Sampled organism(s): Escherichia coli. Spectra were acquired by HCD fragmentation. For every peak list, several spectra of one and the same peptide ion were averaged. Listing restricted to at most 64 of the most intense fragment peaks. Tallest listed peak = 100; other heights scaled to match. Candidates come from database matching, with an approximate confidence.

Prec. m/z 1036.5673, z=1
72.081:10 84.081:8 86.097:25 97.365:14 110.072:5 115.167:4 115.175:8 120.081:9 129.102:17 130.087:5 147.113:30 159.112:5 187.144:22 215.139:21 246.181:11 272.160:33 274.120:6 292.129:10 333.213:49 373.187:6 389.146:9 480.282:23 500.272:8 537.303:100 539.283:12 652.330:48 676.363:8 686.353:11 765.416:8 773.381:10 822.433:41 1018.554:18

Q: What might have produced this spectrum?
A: TLGLDGFSVK 99%

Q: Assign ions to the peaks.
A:
147.113 → y1
246.181 → y2
333.213 → y3
480.282 → y4
537.303 → y5
652.330 → y6
765.416 → y7
822.433 → y8
215.139 → b2
272.160 → b3
500.272 → b5
129.102 → y1-H2O
539.283 → b6-H2O
686.353 → b7-H2O
773.381 → b8-H2O
187.144 → a2
1018.554 → prec-H2O
274.120 → int GFS-H2O
292.129 → int GFS
72.081 → Imm-V
84.081 → Imm-K-NH3
86.097 → Imm-L/I
120.081 → Imm-F